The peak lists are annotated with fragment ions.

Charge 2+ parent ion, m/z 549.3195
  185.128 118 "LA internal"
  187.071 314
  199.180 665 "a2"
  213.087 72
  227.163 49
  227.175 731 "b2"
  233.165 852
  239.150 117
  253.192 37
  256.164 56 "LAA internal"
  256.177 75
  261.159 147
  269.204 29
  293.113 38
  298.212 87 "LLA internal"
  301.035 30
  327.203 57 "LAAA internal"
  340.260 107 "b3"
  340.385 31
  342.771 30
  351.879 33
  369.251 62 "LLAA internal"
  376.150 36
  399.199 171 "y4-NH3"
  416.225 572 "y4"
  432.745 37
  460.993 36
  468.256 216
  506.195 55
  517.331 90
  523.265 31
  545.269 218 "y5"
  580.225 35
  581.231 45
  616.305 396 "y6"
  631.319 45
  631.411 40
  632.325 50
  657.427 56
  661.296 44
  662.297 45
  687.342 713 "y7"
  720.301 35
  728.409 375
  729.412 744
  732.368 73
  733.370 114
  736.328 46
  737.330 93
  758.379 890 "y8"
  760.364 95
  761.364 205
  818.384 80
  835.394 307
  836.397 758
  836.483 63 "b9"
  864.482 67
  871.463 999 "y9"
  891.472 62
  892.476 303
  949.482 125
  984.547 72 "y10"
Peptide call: ILLAAAEPGSR
Match confidence: very strong
PTMs: none; Precursor mass error: +0.4 ppm; Matched intensity: 49%; Cleavages seen: 8 of 10; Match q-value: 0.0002; Protein: Isoleucine--tRNA ligase (ileS, Q8KFL5); Location: 864-874; Observed mass: 1096.624 Da
Likely interfering peptide: FIVRPDYEG [z=2] - b2 261.159, y5 580.225, b6 728.409, y6 736.328, y7 835.394, b7 891.472

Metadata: Sample origin: Chlorobaculum tepidum TLS. Sample conditions: material: extracellular sulfur globules; time: 40 hours post incubation. The protease used was trypsin. Peptides were fragmented with HCD.